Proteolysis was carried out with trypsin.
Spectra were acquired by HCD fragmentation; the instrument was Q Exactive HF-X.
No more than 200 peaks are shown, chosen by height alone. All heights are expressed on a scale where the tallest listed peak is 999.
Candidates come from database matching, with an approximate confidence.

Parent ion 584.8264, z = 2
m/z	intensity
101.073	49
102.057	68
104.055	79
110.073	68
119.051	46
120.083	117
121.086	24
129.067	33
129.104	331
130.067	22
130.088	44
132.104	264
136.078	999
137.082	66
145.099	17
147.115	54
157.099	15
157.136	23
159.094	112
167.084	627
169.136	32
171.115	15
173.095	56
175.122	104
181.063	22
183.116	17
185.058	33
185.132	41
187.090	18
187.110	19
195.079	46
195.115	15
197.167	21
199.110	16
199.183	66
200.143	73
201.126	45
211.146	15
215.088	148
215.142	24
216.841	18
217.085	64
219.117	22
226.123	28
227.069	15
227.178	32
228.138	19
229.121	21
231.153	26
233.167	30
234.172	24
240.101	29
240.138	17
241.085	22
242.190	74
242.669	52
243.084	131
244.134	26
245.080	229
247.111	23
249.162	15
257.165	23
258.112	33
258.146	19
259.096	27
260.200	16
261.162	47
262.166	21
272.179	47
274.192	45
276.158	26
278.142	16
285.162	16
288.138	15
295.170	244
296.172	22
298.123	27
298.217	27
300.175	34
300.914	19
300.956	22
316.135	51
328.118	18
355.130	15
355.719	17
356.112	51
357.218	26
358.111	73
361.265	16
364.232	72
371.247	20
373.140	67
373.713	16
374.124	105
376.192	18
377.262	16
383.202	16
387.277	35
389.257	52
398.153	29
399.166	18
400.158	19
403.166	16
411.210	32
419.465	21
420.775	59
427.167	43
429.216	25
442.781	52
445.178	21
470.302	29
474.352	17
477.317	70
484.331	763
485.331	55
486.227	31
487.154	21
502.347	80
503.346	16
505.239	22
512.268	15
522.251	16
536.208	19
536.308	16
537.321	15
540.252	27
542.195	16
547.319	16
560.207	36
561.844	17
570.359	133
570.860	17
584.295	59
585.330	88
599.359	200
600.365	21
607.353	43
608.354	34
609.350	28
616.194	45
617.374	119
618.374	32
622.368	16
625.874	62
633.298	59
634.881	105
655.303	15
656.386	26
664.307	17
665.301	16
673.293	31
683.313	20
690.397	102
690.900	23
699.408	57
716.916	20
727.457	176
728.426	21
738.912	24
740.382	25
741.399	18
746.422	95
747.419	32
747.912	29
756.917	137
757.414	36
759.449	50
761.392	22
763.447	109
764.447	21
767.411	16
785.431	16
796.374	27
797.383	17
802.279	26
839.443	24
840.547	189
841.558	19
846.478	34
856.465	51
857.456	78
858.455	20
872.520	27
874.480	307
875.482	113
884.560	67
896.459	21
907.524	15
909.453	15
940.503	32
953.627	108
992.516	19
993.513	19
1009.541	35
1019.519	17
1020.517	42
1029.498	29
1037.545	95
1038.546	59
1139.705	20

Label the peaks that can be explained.
- 132.104: y_1 +L
- 295.170: y_2 +Y
- 242.190: b_2 +KL
- 389.257: b_3 +F
- 502.347: b_4 +L
- 617.374: b_5 +D
- 746.422: b_6 +E
- 373.713: b_6++
- 874.480: b_7 +Q
- 1037.545: b_8 +Y
- 909.453: y_7-H2O
- 371.247: b_3-H2O
- 484.331: b_4-H2O
- 242.669: b_4-H2O++
- 599.359: b_5-H2O
- 856.465: b_7-H2O
- 857.456: b_7-NH3
- 1020.517: b_8-NH3
- 361.265: a_3
- 474.352: a_4
- 355.130: internal DEQ-H2O
- 373.140: internal DEQ
- 376.192: internal FLD
- 486.227: internal LDEQ
- 505.239: internal FLDE
- 536.208: internal DEQY
- 101.073: imm(Q)
- 102.057: imm(E)
- 120.083: imm(F)
- 136.078: imm(Y)
- 121.086: imm(F) M+1
- 137.082: imm(Y) M+1
- 296.172: y_2 M+1
- 485.331: b_4-H2O M+1
- 503.346: b_4 M+1
- 600.365: b_5-H2O M+1
- 618.374: b_5 M+1
- 747.419: b_6 M+1
- 858.455: b_7-NH3 M+1
- 875.482: b_7 M+1
- 1038.546: b_8 M+1

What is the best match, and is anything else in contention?
KLFLDEQYL
P(correct): 0.99